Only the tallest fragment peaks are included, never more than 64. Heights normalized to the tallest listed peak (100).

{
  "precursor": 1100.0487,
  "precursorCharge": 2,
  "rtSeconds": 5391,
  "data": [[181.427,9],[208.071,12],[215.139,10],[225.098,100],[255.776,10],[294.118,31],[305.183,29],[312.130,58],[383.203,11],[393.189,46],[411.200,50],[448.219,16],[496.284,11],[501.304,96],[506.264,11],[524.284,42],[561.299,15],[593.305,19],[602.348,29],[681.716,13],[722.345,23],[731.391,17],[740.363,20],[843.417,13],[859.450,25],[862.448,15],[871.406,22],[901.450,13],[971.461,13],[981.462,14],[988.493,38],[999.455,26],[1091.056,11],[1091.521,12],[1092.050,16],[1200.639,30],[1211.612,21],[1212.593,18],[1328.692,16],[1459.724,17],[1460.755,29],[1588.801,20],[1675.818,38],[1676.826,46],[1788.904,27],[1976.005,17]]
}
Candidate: SHSVLSEMQVIEQETPVSAK
How sure: 99%
Other possibilities: none
PTMs: none | Precursor error: -2.8 ppm | Explained intensity: 82% | Backbone bonds with an ion: 14 of 19 | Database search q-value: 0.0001 | Order not shown by the fragments: S1-H2, V10-I11, P16-V17, S18-K20
Assignments:
- b2, 225.10
- b3-H2O, 294.12
- y3, 305.18
- b3, 312.13
- a4, 383.20
- b4-H2O, 393.19
- b4, 411.20
- a5, 496.28
- y5, 501.30
- b5-H2O, 506.26
- b5, 524.28
- b6-H2O, 593.31
- y6, 602.35
- b7-H2O, 722.35
- y7, 731.39
- b7, 740.36
- y8, 859.45
- b8, 871.41
- y9-NH3, 971.46
- b9-H2O, 981.46
- y9, 988.49
- b9, 999.46
- precursor-H2O++, 1091.06
- precursor-NH3++, 1091.52
- y11, 1200.64
- b11, 1211.61
- y12, 1328.69
- y13, 1459.72
- y14, 1588.80
- y15, 1675.82
- y15 isotope, 1676.83
- y16, 1788.90

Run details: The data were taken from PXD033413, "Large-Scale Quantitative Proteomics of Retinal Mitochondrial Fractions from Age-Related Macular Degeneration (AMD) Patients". Origin (species): Homo sapiens. Sample details: material: retinal pigment epithelium, organelle-enriched fraction; clinical group: early AMD (Minnesota Grading System stage 2). Digestion protease: trypsin. The instrument used was Orbitrap Fusion Lumos.